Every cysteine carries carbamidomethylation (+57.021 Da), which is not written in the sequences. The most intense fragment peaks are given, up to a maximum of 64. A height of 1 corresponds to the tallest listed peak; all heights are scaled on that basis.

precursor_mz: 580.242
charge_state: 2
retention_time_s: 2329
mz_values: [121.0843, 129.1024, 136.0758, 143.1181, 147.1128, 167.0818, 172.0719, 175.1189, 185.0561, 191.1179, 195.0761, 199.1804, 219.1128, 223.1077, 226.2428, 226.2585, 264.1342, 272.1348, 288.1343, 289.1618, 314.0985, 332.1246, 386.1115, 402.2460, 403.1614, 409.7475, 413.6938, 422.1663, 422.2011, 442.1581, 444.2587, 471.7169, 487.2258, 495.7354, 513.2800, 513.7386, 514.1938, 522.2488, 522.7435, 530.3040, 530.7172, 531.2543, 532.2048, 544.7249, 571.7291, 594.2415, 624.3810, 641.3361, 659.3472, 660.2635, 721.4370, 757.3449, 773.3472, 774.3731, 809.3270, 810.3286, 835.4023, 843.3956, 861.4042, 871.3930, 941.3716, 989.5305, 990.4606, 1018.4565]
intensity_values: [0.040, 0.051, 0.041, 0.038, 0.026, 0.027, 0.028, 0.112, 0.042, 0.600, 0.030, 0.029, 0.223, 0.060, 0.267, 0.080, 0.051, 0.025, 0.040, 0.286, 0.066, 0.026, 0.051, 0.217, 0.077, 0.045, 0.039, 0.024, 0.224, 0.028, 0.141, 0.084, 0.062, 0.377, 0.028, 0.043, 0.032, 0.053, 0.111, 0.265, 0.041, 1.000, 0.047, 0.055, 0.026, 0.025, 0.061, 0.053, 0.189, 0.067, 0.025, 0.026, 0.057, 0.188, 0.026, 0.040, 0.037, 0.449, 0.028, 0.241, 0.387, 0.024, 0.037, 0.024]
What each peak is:
mz,ion
175.1189,y1 +R
289.1618,y2 +N
402.2460,y3 +I
530.3040,y4 +Q
659.3472,y5 +E
774.3731,y6 +D
941.3716,y7 +S(ph)
544.7249,y8^2+ +F
219.1128,b2 +AF
386.1115,b3 +S(ph)
272.1348,y2-NH3
513.2800,y4-NH3
641.3361,y5-H2O
757.3449,y6-NH3
843.3956,y7-H3PO4
422.2011,y7-H3PO4^2+
990.4606,y8-H3PO4
495.7354,y8-H3PO4^2+
288.1343,b3-H3PO4
403.1614,b4-H3PO4
532.2048,b5-H3PO4
660.2635,b6-H3PO4
773.3472,b7-H3PO4
191.1179,a2
531.2543,precursor-H3PO4^2+
571.7291,precursor-NH3^2+
Peptide: AFS(ph)DEQINR
Match confidence: almost certain
Also possible: n/a
Formula: C45H71N14O20P; Monoisotopic mass: 1158.4707 Da; Matched intensity: 71%; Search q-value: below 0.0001; Order taken from the database: none

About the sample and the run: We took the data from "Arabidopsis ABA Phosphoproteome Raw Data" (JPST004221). Organism(s): Arabidopsis thaliana. Phosphopeptides enriched by HAMMOC (hydroxy acid-modified metal oxide chromatography); label-free quantification by data-dependent acquisition on a Q Exactive. The sample: strain: Col-0; genotype: wild type; material: shoot; treatment: abscisic acid (ABA); dose: 50 µM; time: 90 min; extract: phosphopeptide enrichment (HAMMOC). The digesting enzyme was trypsin. Run on Q Exactive, fragmented with HCD.